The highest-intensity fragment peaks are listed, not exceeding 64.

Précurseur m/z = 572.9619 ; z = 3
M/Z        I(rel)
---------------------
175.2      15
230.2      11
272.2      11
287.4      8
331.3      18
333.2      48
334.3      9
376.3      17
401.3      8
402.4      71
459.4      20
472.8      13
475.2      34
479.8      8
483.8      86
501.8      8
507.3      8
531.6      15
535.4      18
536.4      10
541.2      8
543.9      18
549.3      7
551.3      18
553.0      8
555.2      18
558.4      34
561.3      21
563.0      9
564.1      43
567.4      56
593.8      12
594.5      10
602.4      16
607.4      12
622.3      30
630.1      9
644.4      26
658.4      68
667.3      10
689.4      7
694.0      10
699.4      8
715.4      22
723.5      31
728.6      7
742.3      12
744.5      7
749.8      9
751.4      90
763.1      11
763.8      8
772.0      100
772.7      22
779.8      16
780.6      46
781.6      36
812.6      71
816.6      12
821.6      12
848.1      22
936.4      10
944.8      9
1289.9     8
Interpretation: [+229.1629]-TQYEQTLAELNR with a sodium ion in place of a proton (+21.982 Da); the site is not settled [very likely, 90%]
Protein match: Protein kinase C and casein kinase II substrate protein 3 (Pacsin3, Q99JB8) | Taxon: Mus musculus | Neutral mass: 1715.864 Da
Identified fragments:
- 175.2: y1
- 272.2: y2-NH3
- 331.3: b1
- 402.4: y3
- 459.4: b2
- 472.8: y8²⁺
- 501.8: b6²⁺
- 549.3: b7-H2O²⁺
- 558.4: b7²⁺
- 567.4: parent-H2O³⁺
- 593.8: b8²⁺
- 602.4: y5
- 622.3: b3
- 630.1: y10²⁺
- 658.4: b9²⁺
- 694.0: y11²⁺
- 715.4: y6
- 763.1: b11-H2O²⁺
- 772.0: b11²⁺
- 816.6: y7

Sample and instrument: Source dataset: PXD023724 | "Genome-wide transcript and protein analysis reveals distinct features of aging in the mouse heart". This sample is of Mus musculus origin. Recorded for this sample: strain: Diversity Outbred; material: heart; mixed in run: 10 mice of ages 6, 12 and 18 months, both sexes. Enzyme used for proteolysis: trypsin. Setup: Orbitrap Fusion, CID. Fragment tolerance: 0.5 m/z.